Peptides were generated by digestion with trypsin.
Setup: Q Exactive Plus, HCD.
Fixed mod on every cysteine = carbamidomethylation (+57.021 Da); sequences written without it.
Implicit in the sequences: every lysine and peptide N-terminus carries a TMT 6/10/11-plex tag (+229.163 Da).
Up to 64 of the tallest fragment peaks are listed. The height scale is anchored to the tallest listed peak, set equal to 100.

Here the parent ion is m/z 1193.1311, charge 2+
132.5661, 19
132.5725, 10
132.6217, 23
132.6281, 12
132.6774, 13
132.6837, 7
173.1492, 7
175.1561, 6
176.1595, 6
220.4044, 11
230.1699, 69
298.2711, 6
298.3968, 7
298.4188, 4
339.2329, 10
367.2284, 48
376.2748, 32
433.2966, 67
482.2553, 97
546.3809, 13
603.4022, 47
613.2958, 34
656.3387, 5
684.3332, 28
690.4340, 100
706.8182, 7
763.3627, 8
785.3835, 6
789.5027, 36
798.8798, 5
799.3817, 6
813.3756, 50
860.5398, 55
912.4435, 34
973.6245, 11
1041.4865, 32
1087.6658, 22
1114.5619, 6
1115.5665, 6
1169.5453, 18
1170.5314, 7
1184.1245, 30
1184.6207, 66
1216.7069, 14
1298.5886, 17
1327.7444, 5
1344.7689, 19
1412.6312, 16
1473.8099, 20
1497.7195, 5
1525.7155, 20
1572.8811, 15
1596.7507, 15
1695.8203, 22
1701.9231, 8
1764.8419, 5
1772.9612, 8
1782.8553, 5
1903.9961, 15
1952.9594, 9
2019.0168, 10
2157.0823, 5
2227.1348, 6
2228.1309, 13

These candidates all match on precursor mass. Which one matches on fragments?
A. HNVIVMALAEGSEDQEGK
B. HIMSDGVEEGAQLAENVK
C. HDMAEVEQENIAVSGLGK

Answer: C (HDMAEVEQENIAVSGLGK). The matched b and y ions number 6 for A, 3 for B and 35 for C.

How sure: 0.99
What each peak is:
mz,ion
230.17,cleaved tag
339.23,a1
367.23,b1
376.27,y1
433.30,y2
482.26,b2
546.38,y3
603.40,y4
613.30,b3
656.34,a4
684.33,b4
690.43,y5
706.82,b10^2
763.36,b11^2
785.38,a5
789.50,y6
798.88,b12^2
799.38,b12^2+i
813.38,b5
860.54,y7
912.44,b6
973.62,y8
1041.49,b7
1087.67,y9
1169.55,b8
1184.12,p-18^2
1184.62,p-17^2
1216.71,y10
1298.59,b9
1327.74,y11-17
1344.77,y11
1412.63,b10
1473.81,y12
1497.72,a11
1525.72,b11
1572.88,y13
1596.75,b12
1695.82,b13
1701.92,y14
1764.84,b14-18
1772.96,y15
1782.86,b14
1904.00,y16
1952.96,b16
2019.02,y17